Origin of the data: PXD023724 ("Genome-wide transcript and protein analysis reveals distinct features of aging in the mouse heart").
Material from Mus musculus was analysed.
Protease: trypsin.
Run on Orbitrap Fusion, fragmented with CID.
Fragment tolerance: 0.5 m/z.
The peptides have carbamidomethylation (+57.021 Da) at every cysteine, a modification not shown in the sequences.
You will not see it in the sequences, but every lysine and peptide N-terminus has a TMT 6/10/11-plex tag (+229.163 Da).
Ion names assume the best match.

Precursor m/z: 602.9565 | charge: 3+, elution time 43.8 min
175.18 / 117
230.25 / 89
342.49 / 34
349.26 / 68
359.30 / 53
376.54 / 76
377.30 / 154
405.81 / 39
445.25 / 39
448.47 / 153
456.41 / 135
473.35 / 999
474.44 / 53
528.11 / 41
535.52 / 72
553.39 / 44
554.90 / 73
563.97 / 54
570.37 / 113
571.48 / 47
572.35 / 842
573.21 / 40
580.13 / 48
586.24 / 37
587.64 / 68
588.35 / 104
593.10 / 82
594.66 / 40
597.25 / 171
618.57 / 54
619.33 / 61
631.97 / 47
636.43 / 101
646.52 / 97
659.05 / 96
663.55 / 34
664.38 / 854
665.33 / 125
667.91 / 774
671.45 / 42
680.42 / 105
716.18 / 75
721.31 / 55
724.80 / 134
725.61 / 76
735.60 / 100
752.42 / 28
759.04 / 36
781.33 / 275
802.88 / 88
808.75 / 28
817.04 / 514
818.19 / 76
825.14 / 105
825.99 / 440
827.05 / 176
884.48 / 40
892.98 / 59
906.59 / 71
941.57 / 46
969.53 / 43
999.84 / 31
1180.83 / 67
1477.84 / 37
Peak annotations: nothing assigned
Rank 1: unknown
Observed mass: 1805.848 Da